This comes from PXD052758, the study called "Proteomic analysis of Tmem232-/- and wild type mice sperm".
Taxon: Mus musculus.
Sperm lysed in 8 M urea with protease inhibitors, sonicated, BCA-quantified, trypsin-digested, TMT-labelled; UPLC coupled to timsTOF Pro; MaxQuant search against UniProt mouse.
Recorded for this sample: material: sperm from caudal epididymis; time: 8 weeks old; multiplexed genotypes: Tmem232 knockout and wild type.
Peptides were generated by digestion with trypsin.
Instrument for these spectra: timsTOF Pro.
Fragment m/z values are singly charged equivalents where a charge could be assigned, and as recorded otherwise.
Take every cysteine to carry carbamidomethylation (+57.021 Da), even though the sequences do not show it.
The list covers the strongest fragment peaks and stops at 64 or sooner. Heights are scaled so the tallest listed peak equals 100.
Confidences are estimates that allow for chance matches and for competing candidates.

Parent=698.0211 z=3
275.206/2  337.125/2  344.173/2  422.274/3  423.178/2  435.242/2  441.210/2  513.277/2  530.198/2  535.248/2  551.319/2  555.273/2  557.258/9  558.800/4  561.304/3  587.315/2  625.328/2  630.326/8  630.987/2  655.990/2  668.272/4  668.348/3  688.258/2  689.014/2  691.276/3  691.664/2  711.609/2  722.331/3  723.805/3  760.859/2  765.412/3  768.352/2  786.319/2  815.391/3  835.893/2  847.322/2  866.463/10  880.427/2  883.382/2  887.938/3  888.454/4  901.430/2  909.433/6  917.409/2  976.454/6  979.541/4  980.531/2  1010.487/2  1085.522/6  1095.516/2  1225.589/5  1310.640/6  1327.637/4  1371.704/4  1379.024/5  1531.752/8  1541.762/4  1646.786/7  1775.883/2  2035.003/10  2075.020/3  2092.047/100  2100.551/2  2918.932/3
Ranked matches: {"GFLKDCPTGHLTVDEFKK": "99%"}
PTMs: only the fixed ones
Molecular formula: C94H146N24O28S
Intensity explained: 66%
Protein: Hippocalcin-like protein 1 (Hpcal1, P62748)
Position in protein: 33-50
Protein's organism: Mus musculus
Order taken from the database: F2-L3, P7-T8, V13-D14
Fragment matches:
m/z 2092.047: parent
m/z 866.463: y7
m/z 2035.003: y17
m/z 557.258: b10++
m/z 1531.752: y13
m/z 1646.786: y14
m/z 1310.640: b12-NH3
m/z 909.433: b16++
m/z 976.454: b9
m/z 1371.704: y12
m/z 979.541: y8
m/z 558.800: y9++
m/z 1541.762: b14
m/z 1327.637: b12
m/z 765.412: y6
m/z 815.391: y14-NH3++
m/z 887.938: y15++
m/z 561.304: b5
m/z 422.274: y3
m/z 551.319: y4
m/z 275.206: y2
m/z 901.430: b8-H2O
m/z 587.315: y10++
m/z 835.893: b15++
m/z 1095.516: b10-H2O